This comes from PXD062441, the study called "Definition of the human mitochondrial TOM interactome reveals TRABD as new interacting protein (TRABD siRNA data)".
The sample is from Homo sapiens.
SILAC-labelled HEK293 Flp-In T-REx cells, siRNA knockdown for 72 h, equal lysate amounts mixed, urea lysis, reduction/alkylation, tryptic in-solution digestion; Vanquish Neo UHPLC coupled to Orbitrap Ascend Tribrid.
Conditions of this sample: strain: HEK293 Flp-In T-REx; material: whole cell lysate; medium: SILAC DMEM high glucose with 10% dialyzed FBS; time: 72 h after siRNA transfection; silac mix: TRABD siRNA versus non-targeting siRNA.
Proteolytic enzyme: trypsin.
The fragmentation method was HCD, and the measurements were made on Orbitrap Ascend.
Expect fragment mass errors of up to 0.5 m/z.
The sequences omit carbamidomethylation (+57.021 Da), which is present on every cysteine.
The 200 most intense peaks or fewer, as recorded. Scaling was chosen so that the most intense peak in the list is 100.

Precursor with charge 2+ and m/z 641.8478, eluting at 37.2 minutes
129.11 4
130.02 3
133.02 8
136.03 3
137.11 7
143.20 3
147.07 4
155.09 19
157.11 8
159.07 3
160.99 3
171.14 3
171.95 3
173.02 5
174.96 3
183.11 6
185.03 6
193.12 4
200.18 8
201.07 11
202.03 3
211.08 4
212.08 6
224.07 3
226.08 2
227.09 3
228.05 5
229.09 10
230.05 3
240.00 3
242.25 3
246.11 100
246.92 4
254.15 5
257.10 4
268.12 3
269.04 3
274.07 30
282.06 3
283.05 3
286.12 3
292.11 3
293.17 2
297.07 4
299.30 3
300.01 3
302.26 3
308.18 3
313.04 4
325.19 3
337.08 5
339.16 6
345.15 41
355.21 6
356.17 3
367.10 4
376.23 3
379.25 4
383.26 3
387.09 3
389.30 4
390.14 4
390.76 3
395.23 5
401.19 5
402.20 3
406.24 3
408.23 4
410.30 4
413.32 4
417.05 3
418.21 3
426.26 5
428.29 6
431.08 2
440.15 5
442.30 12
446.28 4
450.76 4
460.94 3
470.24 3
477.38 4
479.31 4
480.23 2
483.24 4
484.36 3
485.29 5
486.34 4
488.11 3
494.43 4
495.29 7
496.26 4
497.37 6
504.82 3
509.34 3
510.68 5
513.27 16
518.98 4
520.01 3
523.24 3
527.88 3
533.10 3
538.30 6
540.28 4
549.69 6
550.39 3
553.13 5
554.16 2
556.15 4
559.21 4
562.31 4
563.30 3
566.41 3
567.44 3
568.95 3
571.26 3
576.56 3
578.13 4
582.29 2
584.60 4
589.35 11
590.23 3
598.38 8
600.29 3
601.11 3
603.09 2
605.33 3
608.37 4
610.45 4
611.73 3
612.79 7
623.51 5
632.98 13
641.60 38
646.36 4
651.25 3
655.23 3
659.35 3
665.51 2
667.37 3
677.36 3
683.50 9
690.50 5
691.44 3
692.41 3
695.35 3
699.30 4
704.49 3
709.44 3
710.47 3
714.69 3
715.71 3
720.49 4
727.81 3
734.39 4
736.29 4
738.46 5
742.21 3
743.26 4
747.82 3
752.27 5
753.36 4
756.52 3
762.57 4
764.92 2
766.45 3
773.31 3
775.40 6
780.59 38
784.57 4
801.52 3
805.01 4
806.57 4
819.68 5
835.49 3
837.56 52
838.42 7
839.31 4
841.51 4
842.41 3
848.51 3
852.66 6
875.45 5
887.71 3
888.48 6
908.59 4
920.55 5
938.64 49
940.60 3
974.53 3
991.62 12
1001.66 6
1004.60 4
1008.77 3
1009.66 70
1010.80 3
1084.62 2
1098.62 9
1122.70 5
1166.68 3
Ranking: {"CLATGPGIASTVK(+8)": "almost certain, 99%"}
Cleavages seen: 11 of 12
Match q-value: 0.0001
Source protein: Filamin-B (FLNB, O75369)
Protein's organism: Homo sapiens
Order not fixed by the main ion series: G7-I8
Fragment assignments: 155.09 y1, 254.15 y2, 355.21 y3, 442.30 y4, 513.27 y5, 683.50 y7, 780.59 y8, 837.56 y9, 938.64 y10, 1009.66 y11, 1122.70 y12, 274.07 b2, 345.15 b3, 446.28 b4, 600.29 b6, 841.51 b9, 991.62 y11-H2O, 485.29 b5-H2O, 133.02 a1, 246.11 a2, 632.98 p-H2O 2+, 838.42 y9 M+1, 842.41 b9 M+1, 1010.80 y11 M+1